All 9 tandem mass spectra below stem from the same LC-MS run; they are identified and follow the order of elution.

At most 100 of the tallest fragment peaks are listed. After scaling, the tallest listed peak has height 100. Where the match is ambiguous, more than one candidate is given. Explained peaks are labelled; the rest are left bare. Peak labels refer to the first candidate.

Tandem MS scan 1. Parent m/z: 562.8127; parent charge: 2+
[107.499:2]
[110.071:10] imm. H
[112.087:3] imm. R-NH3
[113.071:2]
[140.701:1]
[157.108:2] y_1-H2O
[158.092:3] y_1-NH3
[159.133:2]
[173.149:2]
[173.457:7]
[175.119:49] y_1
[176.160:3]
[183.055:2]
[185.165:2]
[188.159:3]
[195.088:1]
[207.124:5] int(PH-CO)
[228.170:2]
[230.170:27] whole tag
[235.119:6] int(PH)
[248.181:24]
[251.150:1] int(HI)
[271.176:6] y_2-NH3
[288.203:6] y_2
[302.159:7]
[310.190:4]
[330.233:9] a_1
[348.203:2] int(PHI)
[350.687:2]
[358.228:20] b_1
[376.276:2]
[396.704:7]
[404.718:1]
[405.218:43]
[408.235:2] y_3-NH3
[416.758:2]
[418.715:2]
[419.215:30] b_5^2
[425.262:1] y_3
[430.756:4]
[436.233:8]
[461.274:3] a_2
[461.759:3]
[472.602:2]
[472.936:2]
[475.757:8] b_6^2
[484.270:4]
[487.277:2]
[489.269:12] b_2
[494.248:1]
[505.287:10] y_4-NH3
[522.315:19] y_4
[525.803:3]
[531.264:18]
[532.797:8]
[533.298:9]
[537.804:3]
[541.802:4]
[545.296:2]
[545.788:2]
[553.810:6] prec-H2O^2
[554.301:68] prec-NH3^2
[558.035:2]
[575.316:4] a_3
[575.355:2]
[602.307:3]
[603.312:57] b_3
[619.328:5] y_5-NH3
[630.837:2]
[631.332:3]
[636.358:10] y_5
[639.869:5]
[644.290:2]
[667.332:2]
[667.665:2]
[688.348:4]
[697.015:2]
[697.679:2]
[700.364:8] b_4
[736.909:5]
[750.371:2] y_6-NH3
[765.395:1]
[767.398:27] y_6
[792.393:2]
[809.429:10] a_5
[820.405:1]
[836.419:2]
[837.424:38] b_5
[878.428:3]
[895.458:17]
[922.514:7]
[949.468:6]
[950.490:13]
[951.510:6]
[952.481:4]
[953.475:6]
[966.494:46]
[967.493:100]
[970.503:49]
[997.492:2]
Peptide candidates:
1. [TMT6plex]-QMNPHIR | secure
Modified residues: a TMT 6/10/11-plex tag on the N-terminus; Elemental formula: C45[13C]4H82N15[15N]O12S; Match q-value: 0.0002; Order not fixed by the main ion series: none

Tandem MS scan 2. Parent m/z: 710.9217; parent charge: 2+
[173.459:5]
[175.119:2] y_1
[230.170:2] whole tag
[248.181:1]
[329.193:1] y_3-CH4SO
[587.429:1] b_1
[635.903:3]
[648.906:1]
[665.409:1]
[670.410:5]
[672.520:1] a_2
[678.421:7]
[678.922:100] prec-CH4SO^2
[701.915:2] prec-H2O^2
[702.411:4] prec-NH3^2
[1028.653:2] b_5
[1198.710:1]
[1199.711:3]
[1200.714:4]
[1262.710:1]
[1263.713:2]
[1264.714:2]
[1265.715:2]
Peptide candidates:
1. [TMT6plex]-K[TMT6plex]LEAQAM[Oxidation]R | probable
Modified residues: a TMT 6/10/11-plex tag on the N-terminus, a TMT 6/10/11-plex tag on K1 and oxidation on M7; Elemental formula: C55[13C]8H111N15[15N]2O17S; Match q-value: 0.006; Order not fixed by the main ion series: L2-Q5, A6-M7

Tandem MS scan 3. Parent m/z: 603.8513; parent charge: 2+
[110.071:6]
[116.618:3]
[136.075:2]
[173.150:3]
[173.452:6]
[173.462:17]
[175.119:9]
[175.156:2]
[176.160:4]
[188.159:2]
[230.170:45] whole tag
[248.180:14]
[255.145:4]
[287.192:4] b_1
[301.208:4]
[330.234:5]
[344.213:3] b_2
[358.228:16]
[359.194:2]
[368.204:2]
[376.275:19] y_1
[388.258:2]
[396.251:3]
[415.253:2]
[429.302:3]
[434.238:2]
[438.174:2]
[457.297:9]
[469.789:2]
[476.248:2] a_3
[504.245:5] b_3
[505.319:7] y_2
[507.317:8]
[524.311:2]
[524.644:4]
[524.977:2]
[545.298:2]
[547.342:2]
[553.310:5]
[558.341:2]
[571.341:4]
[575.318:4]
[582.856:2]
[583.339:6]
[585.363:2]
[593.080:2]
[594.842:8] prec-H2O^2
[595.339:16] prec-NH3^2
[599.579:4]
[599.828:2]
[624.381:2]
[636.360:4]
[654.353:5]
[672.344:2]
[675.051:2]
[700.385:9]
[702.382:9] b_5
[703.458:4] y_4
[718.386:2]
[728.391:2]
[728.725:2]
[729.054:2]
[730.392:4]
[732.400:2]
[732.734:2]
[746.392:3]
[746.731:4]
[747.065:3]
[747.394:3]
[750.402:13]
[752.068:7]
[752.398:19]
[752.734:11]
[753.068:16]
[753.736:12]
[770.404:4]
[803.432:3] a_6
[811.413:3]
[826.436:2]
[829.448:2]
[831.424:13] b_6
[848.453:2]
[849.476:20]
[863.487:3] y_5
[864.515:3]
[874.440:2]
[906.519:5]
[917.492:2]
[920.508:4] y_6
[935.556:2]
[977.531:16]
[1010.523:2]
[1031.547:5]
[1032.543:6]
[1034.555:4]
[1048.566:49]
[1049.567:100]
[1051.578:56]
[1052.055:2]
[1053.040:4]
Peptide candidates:
1. [TMT6plex]-GGC[Carbamidomethyl]VVEK[TMT6plex] | probable
Modified residues: a TMT 6/10/11-plex tag on the N-terminus, carbamidomethylation on C3 and a TMT 6/10/11-plex tag on K7; Elemental formula: C46[13C]8H93N11[15N]2O15S; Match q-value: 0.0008; Order not fixed by the main ion series: none

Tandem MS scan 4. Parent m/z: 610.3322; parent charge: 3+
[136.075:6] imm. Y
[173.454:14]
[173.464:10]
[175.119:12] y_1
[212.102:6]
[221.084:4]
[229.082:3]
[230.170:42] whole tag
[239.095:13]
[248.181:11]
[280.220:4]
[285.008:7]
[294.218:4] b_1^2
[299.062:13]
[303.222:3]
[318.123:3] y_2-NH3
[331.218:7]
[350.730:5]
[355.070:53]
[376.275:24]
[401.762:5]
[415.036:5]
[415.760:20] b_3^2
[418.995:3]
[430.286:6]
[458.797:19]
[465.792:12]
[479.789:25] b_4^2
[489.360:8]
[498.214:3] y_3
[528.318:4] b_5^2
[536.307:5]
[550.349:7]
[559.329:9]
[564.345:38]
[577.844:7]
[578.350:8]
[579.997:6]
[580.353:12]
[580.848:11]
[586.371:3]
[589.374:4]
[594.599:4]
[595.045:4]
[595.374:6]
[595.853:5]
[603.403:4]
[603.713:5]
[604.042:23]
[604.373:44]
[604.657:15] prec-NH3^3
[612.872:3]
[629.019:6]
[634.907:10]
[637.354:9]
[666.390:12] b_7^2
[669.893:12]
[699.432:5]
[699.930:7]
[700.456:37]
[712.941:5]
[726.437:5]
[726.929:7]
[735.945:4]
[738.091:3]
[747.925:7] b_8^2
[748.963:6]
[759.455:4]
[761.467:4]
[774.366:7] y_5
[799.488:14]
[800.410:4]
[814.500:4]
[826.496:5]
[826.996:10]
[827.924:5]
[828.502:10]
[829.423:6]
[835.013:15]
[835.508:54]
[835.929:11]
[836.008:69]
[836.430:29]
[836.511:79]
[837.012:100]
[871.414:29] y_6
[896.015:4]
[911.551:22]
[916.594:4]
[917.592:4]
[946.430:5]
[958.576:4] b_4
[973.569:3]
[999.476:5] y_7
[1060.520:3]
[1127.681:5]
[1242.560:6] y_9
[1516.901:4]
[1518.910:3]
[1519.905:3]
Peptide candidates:
1. [TMT6plex]-K[TMT6plex]NEQPYLYC[Carbamidomethyl]R | probable
Modified residues: a TMT 6/10/11-plex tag on the N-terminus, a TMT 6/10/11-plex tag on K1 and carbamidomethylation on C9; Elemental formula: C76[13C]8H131N19[15N]2O22S; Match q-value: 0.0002; Order not fixed by the main ion series: N2-E3, Y6-L7
Further peaks fit a co-eluting peptide: [TMT6plex]-TVEK[TMT6plex]PNPNIK[TMT6plex], charge 3, m/z 609.72; its peaks: y_1 376.275, b_2 430.286, y_2 489.360, b_3 559.329, y_3 603.403, y_4 700.456, y_5 814.500, y_6 911.551, b_4 916.594, b_6 1127.681

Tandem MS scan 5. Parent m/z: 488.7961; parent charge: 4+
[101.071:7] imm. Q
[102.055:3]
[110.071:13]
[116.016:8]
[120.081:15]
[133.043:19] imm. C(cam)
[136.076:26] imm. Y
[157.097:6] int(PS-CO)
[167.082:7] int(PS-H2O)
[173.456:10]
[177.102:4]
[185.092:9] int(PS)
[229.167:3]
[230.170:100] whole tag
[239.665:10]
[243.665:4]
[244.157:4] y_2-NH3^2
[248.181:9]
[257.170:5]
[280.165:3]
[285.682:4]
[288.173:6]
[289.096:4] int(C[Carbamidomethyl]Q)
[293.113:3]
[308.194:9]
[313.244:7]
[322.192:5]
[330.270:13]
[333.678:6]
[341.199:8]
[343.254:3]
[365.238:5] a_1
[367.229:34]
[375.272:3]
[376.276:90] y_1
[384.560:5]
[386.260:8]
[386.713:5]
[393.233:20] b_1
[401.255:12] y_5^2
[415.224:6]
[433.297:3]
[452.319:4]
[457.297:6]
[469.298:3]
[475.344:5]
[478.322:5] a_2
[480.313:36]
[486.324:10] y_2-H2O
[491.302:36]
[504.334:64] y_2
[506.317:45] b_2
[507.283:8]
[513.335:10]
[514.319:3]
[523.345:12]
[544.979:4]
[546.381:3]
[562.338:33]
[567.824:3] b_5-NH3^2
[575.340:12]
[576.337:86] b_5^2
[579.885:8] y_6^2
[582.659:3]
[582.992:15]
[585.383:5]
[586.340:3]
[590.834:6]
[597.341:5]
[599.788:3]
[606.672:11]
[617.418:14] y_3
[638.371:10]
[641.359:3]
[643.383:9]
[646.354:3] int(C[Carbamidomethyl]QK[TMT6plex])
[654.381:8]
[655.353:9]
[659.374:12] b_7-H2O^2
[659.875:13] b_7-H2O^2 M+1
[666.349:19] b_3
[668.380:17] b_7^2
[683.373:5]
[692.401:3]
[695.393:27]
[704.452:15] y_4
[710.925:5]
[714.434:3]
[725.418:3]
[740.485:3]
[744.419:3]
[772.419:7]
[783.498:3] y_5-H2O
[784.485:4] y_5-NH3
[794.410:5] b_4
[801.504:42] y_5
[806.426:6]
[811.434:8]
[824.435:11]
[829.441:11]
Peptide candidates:
1. [TMT6plex]-YIC[Carbamidomethyl]QK[TMT6plex]PSIQK[TMT6plex] | secure
Modified residues: a TMT 6/10/11-plex tag on the N-terminus, carbamidomethylation on C3, a TMT 6/10/11-plex tag on K5 and a TMT 6/10/11-plex tag on K10; Elemental formula: C80[13C]12H153N18[15N]3O22S; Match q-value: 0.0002; Order not fixed by the main ion series: none

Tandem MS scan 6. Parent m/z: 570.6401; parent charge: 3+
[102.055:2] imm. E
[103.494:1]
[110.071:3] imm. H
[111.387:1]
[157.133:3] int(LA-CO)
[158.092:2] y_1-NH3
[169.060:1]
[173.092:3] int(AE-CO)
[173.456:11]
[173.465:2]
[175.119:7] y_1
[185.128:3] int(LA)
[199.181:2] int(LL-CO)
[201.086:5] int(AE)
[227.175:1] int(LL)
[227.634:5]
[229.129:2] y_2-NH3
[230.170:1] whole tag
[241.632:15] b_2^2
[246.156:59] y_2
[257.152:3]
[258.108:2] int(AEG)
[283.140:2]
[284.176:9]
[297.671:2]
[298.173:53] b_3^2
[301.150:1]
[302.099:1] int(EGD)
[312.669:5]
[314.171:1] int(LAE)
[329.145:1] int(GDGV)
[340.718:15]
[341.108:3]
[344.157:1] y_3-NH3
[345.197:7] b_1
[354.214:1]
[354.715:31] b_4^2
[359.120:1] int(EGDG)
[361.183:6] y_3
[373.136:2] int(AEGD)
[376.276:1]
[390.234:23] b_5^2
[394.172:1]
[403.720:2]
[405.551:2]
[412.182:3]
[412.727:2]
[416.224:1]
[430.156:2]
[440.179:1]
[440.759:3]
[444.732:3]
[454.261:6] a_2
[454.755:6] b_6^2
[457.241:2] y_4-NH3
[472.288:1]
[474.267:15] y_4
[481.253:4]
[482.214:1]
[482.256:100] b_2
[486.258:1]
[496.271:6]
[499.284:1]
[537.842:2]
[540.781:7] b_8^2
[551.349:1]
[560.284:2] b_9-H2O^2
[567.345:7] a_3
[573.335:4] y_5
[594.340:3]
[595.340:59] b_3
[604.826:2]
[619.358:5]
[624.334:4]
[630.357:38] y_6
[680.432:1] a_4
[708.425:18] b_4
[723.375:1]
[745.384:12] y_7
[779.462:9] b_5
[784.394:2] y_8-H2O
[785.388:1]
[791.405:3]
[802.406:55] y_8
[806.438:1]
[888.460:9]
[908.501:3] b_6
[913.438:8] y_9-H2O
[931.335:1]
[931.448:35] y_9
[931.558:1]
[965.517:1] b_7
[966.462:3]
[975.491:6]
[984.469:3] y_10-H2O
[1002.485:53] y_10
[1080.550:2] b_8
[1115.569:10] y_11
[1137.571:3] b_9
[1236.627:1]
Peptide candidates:
1. [TMT6plex]-DHLLAEGDGVLDAR | secure
Modified residues: a TMT 6/10/11-plex tag on the N-terminus; Elemental formula: C70[13C]4H121N20[15N]O25; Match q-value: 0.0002; Order not fixed by the main ion series: none

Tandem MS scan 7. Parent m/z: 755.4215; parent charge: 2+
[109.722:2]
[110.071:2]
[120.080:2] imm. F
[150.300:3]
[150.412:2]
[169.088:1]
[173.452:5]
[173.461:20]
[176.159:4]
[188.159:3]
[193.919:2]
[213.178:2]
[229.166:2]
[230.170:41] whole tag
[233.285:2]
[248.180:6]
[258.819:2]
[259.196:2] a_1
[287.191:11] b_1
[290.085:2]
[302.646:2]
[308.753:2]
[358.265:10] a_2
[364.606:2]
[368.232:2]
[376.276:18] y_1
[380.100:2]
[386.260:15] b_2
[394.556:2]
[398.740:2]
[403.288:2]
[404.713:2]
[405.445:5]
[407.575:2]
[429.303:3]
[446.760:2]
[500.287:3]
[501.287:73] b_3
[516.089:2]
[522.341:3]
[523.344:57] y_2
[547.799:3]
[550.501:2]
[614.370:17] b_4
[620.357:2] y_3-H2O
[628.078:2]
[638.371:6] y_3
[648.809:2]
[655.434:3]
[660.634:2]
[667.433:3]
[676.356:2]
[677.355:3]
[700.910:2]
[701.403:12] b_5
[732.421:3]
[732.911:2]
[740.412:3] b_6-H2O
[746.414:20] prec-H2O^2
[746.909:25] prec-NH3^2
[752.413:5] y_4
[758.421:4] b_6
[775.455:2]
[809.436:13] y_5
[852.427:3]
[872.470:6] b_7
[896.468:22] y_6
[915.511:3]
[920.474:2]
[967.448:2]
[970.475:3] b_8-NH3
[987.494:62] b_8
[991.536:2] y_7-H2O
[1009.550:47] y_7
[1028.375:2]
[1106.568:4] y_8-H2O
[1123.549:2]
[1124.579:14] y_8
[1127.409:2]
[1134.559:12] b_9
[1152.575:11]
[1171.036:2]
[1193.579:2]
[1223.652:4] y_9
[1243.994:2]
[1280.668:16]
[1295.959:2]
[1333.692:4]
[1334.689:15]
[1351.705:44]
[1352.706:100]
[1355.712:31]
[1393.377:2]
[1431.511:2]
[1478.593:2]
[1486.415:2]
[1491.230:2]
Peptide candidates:
1. [TMT6plex]-GVDLSGNDFK[TMT6plex] | secure
Modified residues: a TMT 6/10/11-plex tag on the N-terminus and a TMT 6/10/11-plex tag on K10; Elemental formula: C61[13C]8H110N14[15N]2O21; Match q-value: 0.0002; Order not fixed by the main ion series: none

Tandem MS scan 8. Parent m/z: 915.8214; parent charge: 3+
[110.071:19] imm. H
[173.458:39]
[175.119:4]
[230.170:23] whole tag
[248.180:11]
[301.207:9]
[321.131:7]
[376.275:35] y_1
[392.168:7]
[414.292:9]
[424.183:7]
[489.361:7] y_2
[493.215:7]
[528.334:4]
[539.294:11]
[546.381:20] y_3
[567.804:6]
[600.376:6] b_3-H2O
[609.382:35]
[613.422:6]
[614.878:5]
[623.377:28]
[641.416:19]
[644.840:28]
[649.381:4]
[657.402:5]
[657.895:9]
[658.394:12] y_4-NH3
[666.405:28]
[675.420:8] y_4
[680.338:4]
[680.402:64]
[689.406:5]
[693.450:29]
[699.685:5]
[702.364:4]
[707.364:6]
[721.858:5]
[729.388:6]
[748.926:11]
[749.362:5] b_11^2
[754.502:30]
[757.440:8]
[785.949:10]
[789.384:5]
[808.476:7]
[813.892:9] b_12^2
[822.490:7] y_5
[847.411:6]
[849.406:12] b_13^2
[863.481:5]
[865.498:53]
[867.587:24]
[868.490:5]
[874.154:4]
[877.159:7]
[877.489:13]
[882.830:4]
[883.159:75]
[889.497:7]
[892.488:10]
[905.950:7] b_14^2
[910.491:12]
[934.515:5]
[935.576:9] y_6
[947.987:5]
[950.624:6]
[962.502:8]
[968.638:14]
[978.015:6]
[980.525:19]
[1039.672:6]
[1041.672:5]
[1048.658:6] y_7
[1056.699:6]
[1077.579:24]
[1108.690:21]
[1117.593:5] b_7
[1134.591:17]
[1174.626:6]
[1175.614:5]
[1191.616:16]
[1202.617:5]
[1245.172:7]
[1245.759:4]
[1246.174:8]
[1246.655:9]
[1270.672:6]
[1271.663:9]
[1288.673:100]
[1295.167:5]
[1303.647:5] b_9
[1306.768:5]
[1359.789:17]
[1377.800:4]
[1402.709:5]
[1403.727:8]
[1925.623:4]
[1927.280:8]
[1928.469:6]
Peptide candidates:
1. [TMT6plex]-LFQEQQNEGHGEALLFEGIK[TMT6plex] | probable
Modified residues: a TMT 6/10/11-plex tag on the N-terminus and a TMT 6/10/11-plex tag on K20; Elemental formula: C118[13C]8H195N29[15N]2O37; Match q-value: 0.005; Order not fixed by the main ion series: L1-N7, E8-G9, H10-G11

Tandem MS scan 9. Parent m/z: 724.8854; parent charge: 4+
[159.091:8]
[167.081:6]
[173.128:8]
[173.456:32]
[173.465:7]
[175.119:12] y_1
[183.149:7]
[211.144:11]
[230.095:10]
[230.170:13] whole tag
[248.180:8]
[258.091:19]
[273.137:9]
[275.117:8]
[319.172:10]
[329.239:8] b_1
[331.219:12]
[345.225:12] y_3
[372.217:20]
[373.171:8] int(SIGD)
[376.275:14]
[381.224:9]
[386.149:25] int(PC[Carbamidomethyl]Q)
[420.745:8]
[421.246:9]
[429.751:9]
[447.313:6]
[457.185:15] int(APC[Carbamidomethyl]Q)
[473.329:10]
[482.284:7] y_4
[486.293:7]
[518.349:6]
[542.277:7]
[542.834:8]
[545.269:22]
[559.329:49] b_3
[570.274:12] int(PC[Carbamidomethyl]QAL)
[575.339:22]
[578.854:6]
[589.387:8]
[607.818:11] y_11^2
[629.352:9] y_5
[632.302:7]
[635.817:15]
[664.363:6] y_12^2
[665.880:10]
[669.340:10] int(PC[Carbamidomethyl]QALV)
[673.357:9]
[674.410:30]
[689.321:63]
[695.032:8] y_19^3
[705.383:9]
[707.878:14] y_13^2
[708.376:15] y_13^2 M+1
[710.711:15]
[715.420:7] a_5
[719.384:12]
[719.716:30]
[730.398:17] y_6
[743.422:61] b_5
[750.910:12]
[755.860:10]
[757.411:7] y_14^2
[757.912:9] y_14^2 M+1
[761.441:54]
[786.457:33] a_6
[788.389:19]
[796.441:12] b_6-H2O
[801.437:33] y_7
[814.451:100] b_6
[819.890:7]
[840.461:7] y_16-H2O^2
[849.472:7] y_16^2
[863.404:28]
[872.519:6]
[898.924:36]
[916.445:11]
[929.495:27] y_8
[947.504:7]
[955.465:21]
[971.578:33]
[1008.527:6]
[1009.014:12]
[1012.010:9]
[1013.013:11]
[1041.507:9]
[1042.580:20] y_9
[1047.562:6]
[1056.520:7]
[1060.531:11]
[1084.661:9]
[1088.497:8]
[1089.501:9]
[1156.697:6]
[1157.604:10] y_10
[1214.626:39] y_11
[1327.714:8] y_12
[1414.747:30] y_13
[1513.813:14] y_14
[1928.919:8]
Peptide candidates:
1. [TMT6plex]-VTEPSAPC[Carbamidomethyl]QALVSIGDLQATFHGIR | secure
Modified residues: a TMT 6/10/11-plex tag on the N-terminus and carbamidomethylation on C8; Elemental formula: C124[13C]4H207N34[15N]O39S; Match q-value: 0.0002; Order not fixed by the main ion series: T2-E3, P4-S5, P7-Q9, A10-L11, G23-I24

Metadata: Organism: Homo sapiens. Experimental condition: material: sperm from semen; clinical group: normal. Digestion was done with trypsin. The mass spectrometer used was Orbitrap Fusion, with HCD as the fragmentation method.